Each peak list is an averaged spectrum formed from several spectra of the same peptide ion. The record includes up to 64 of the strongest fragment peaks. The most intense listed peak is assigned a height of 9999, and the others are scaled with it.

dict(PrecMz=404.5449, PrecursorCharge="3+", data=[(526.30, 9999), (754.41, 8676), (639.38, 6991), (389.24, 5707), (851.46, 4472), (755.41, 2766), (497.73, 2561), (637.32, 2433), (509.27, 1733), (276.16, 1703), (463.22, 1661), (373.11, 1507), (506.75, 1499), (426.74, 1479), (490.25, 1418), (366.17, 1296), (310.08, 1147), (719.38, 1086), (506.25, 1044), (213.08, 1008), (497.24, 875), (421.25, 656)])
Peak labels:
y(2) +TR	276.16
y(3) +I	389.24
y(4) +H	526.30
y(5) +L	639.38
y(6) +D	754.41
y(7) +P	851.46
y(8) 2+ +C[Carbamidomethyl]	506.25
y(4)-NH3	509.27
y(8)-H2O 2+	497.24
y(8)-NH3 2+	497.73
internal-PD	213.08
internal-DLH	366.17
internal-C[Carbamidomethyl]PD	373.11
internal-PDLH	463.22
y(6) M+1	755.41
Call: SLC[Carbamidomethyl]PDLHITR
Posterior probability: 99%
Modifications: carbamidomethylation on C3
Chemical formula: C51H86N16O16S
Monoisotopic mass: 1210.6128 Da
Intensity explained: 84%

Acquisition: Material from Zea mays was analysed. Acquired with CID fragmentation.